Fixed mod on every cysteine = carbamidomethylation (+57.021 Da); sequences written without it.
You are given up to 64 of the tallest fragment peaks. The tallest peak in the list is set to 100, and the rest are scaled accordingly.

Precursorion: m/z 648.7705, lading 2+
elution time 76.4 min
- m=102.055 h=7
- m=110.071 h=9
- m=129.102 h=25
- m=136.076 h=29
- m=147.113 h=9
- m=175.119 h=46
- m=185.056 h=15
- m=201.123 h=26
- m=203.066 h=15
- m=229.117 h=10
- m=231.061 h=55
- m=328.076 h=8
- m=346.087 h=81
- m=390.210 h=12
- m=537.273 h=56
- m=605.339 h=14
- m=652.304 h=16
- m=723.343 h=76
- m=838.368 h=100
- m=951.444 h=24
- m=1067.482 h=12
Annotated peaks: 175.119 y1 +R; 390.210 y3 +SQ; 537.273 y4 +F; 652.304 y5 +D; 723.343 y6 +A; 838.368 y7 +D; 951.444 y8 +L; 231.061 b2 +DD; 346.087 b3 +D; 328.076 b3-H2O; 203.066 a2; 201.123 DL-CO internal; 229.117 DL internal
First choice: DDDLDADFSQR (99%)
Modifications: none
Calculated monoisotopic mass: 1295.5266 Da
Mass error: -0.1 ppm
Share of listed intensity explained: 81%
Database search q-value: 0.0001
Residues the ladder does not order: S9-Q10

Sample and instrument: The proteins underwent trypsin digestion. Analysis was carried out on Q Exactive.